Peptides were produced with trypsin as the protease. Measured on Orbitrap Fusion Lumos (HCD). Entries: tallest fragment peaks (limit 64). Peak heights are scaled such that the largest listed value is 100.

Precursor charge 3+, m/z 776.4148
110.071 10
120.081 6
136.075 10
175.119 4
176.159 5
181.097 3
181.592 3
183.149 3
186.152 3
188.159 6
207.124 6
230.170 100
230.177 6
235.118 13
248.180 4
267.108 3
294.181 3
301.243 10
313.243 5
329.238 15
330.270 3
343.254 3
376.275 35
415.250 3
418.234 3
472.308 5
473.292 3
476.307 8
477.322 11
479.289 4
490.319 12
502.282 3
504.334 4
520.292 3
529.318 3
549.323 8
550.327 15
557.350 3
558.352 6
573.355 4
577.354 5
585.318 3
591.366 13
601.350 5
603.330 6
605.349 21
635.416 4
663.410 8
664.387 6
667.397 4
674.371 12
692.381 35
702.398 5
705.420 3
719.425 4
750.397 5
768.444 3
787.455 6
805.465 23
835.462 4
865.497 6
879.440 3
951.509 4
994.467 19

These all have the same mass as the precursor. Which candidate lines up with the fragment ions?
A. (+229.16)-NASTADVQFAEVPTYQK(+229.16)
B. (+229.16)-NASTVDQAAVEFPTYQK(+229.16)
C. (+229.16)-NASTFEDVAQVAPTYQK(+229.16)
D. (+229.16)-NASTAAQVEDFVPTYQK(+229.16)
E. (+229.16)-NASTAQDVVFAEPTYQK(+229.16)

Candidate C. b and y ions with a match: 9 for A, 9 for B, 11 for C, 9 for D and 9 for E.

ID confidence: secure
Annotation: 376.275 = y1, 504.334 = y2, 667.397 = y3, 768.444 = y4, 865.497 = y5, 415.250 = b2, 502.282 = b3, 603.330 = b4, 750.397 = b5, 879.440 = b6, 994.467 = b7, 585.318 = b4-H2O, 120.081 = F immonium, 136.075 = Y immonium, 230.170 = cleaved tag